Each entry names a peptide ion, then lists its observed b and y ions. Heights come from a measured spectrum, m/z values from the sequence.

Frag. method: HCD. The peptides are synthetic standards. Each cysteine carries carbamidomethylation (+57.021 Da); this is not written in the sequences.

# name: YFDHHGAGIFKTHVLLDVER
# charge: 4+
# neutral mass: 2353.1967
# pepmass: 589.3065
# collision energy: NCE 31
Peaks
175.1190[20] <y1>
304.1616[6] <y2>
311.1390[11] <b2>
350.6455[2] <b5++>
379.1562[7] <b6++>
403.2299[37] <y3>
414.6748[11] <b7++>
426.1660[10] <b3>
443.1855[15] <b8++>
452.9260[2] <y11+++>
490.7798[20] <y8++>
499.7276[7] <b9++>
504.5775[10] <b13+++>
518.2569[46] <y4>
537.6003[13] <b14+++>
541.3036[12] <y9++>
563.2249[6] <b4>
598.0003[19] <y16+++>
612.9896[2] <b16+++>
631.3409[74] <y5>
643.6866[26] <y17+++>
651.3320[10] <b17+++>
678.8853[24] <y11++>
682.0289[33] <y18+++>
684.3548[3] <b18+++>
700.2838[7] <b5>
731.0518[46] <y19+++>
744.4250[100] <y6>
756.3625[8] <b13++>
763.9381[16] <y13++>
805.8968[7] <b14++>
827.9674[33] <y15++>
843.4935[41] <y7>
862.4388[2] <b15++>
885.3638[10] <b8>
896.4968[24] <y16++>
980.5524[13] <y8>
998.4479[5] <b9>
1081.6000[12] <y9>

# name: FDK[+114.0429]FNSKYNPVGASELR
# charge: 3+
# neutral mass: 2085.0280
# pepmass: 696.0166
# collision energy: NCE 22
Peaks
175.1190[3] <y1>
263.1026[5] <b2>
288.2030[15] <y2>
414.7323[58] <y8++>
417.2456[4] <y3>
471.7538[9] <y9++>
504.2776[8] <y4>
505.2405[16] <b3>
553.2855[4] <y10++>
572.7747[11] <b8++>
575.3148[8] <y5>
617.3329[5] <y11++>
629.7962[54] <b9++>
632.3362[100] <y6>
652.3090[16] <b4>
660.8489[7] <y12++>
678.3226[29] <b10++>
717.8704[24] <y13++>
727.8568[65] <b11++>
731.4046[16] <y7>
756.3675[9] <b12++>
766.3519[6] <b5>
791.4046[39] <y14++>
791.8860[26] <b13++>
828.4574[72] <y8>
853.3839[6] <b6>
899.9234[8] <b15++>
912.4736[11] <y15++>
942.5003[12] <y9>
969.9871[5] <y16++>
1105.5636[5] <y10>
1144.5422[7] <b8>
1258.5851[18] <b9>

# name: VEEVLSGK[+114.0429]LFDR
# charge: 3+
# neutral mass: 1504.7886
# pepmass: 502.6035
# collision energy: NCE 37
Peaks
175.1190[39] <y1>
219.1108[3] <y3++>
229.1183[56] <b2>
290.1459[16] <y2>
358.1609[32] <b3>
396.7218[4] <y5++>
425.2325[6] <y6++>
437.2143[44] <y3>
457.2293[4] <b4>
468.7485[8] <y7++>
525.2905[6] <y8++>
550.2984[60] <y4>
792.4363[15] <y5>
849.4577[44] <y6>
936.4897[100] <y7>
1049.5739[44] <y8>
1148.6422[7] <y9>

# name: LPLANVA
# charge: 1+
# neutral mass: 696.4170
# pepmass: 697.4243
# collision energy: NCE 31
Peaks
189.1234[9] <y2>
211.1441[100] <b2>
303.1663[6] <y3>
324.2282[59] <b3>
374.2034[4] <y4>
395.2653[68] <b4>
509.3082[99] <b5>
584.3402[47] <y6>
608.3766[67] <b6>

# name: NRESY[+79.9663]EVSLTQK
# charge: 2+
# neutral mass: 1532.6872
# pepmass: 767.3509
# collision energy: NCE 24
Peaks
147.1128[19] <y1>
271.1513[11] <b2>
275.1714[55] <y2>
376.2191[100] <y3>
489.3031[13] <y4>
523.2029[14] <b8++>
576.3351[66] <y5>
630.2688[15] <b10++>
675.4036[10] <y6>
694.2981[11] <b11++>
730.2556[9] <b5>
859.2982[13] <b6>
958.3666[70] <b7>
1045.3987[39] <b8>
1158.4827[59] <b9>
1259.5304[33] <b10>
1263.5504[11] <y10>
1387.5890[15] <b11>

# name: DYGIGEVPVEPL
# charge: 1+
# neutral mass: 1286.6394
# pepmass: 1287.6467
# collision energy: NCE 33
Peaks
132.1019[27] <y1>
229.1547[100] <y2>
279.0975[14] <b2>
336.1190[74] <b3>
358.1973[27] <y3>
449.2031[20] <b4>
457.2657[1] <y4>
506.2245[14] <b5>
554.3184[95] <y5>
635.2672[46] <b6>
653.3868[10] <y6>
734.3356[29] <b7>
831.3883[6] <b8>
930.4567[2] <b9>
1059.4993[2] <b10>

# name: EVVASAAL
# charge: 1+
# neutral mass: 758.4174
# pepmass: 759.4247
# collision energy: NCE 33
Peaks
203.1390[19] <y2>
229.1183[100] <b2>
328.1867[66] <b3>
399.2238[44] <b4>
486.2558[15] <b5>
557.2930[20] <b6>

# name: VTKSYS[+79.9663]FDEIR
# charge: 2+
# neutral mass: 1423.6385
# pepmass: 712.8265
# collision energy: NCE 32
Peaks
175.1190[56] <y1>
201.1234[47] <b2>
288.2030[97] <y2>
329.2183[18] <b3>
416.2504[49] <b4>
417.2456[54] <y3>
532.2725[27] <y4>
579.3137[8] <b5>
612.7684[100] <y9++>
663.2923[58] <y10++>
679.3409[71] <y5>
846.3394[31] <y6>
1008.4074[10] <b8>
1009.4026[15] <y7>
1096.4347[74] <y8>
1224.5297[18] <y9>

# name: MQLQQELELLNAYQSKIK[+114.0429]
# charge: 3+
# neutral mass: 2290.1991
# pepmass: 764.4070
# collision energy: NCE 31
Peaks
260.1064[64] <b2>
261.1557[53] <y1>
373.1904[19] <b3>
374.2398[31] <y2>
440.7480[11] <y6++>
501.2490[27] <b4>
502.3347[24] <y3>
533.2880[6] <y8++>
589.3668[83] <y4>
589.8300[5] <y9++>
629.3076[12] <b5>
717.4254[59] <y5>
758.3502[31] <b6>
871.4342[23] <b7>
880.4887[100] <y6>
951.5258[57] <y7>
960.0153[11] <y15++>
1000.4768[99] <b8>
1016.5573[14] <y16++>
1065.5687[79] <y8>
1113.5609[61] <b9>
1178.6528[21] <y9>
1226.6449[11] <b10>
1420.7794[5] <y11>

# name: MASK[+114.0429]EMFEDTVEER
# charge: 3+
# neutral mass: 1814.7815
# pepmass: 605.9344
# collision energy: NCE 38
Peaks
175.1190[72] <y1>
203.0849[26] <b2>
304.1616[57] <y2>
433.2041[68] <y3>
532.2725[40] <y4>
633.3203[100] <y5>
748.3472[97] <y6>
792.3379[9] <b6>
877.3898[68] <y7>
1024.4581[52] <y8>
1155.4987[32] <y9>
1284.5236[27] <b10>

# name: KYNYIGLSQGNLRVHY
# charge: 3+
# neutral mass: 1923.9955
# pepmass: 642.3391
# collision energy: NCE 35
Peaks
136.0744[100] <imm. Y>
182.0812[33] <y1>
292.1656[15] <b2>
319.1401[48] <y2>
341.6816[2] <b5++>
370.1923[4] <b6++>
401.2219[2] <y6++>
406.2085[13] <b3>
418.2085[7] <y3>
429.7327[7] <y7++>
470.2504[4] <b8++>
493.7620[7] <y8++>
537.2780[22] <y9++>
569.2719[19] <b4>
574.3096[17] <y4>
593.8200[6] <y10++>
622.3307[22] <y11++>
678.8727[15] <y12++>
682.3559[13] <b5>
687.3937[13] <y5>
739.3774[31] <b6>
754.4044[19] <b13++>
760.4044[6] <y13++>
801.4366[13] <y6>
803.9387[9] <b14++>
817.4259[7] <y14++>
852.4614[13] <b7>
858.4581[56] <y7>
872.4681[6] <b15++>
898.9576[6] <y15++>
939.4935[6] <b8>
986.5167[19] <y8>
1073.5487[28] <y9>
1186.6327[2] <y10>
1243.6542[7] <y11>

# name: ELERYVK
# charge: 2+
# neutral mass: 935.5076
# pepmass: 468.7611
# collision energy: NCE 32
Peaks
147.1128[100] <y1>
243.1339[11] <b2>
246.1812[15] <y2>
283.1765[7] <y4++>
346.1741[2] <b5++>
347.6978[2] <y5++>
404.2398[28] <y6++>
409.2445[8] <y3>
528.2776[32] <b4>
565.3456[23] <y4>
691.3409[59] <b5>
694.3882[83] <y5>
790.4094[63] <b6>
807.4723[28] <y6>

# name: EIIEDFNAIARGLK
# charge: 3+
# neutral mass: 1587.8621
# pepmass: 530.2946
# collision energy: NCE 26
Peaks
147.1128[2] <y1>
243.1339[21] <b2>
421.7640[3] <y8++>
495.2982[14] <y9++>
552.8116[45] <y10++>
617.3329[100] <y11++>
657.4406[1] <y6>
673.8750[63] <y12++>
730.4170[1] <y13++>